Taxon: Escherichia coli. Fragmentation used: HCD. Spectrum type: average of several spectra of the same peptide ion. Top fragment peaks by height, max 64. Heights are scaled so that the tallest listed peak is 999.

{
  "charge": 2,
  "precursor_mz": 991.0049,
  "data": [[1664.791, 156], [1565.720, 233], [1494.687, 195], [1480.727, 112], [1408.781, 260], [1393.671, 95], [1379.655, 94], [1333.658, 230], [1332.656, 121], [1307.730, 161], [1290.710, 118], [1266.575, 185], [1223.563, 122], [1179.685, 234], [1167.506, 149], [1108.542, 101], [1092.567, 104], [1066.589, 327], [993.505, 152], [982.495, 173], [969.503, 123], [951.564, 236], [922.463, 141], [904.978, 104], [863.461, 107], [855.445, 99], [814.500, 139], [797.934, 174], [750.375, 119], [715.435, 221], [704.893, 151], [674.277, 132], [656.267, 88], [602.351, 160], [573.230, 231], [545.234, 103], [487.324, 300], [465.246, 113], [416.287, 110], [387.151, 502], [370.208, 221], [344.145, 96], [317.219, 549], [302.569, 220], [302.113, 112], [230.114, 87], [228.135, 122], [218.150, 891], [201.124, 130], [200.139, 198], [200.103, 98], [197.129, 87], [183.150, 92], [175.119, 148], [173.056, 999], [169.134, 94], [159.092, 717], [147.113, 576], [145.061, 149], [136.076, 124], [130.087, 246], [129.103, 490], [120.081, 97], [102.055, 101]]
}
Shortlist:
  (+43.01)-EVDWTQLDHVIDAVVAK 99%
Chemical formula: C88H137N23O29 | Bonds covered: 15 of 16 | Protein's organism: Escherichia coli | Residues whose order the peaks leave open: Q6-L7
Marked peaks: 102.055 -> imm E; 129.103 -> y1-H2O; 130.087 -> y1-NH3; 145.061 -> a1; 147.113 -> y1; 159.092 -> imm W; 173.056 -> b1; 200.139 -> y2-H2O; 201.124 -> y2-NH3; 218.150 -> y2; 230.114 -> internal-TQ; 302.113 -> internal-DW; 317.219 -> y3; 387.151 -> b3; 416.287 -> y4; 465.246 -> internal-LDHV; 487.324 -> y5; 545.234 -> a4; 573.230 -> b4; 602.351 -> y6; 656.267 -> b5-H2O; 674.277 -> b5; 704.893 -> y13(2+); 715.435 -> y7; 797.934 -> y14(2+); 814.500 -> y8; 855.445 -> y15(2+); 904.978 -> y16(2+); 951.564 -> y9; 982.495 -> precursor-NH3(2+); 1066.589 -> y10; 1167.506 -> b9; 1266.575 -> b10; 1290.710 -> y12-NH3; 1307.730 -> y12; 1379.655 -> b11; 1408.781 -> y13; 1494.687 -> b12; 1565.720 -> b13; 1664.791 -> b14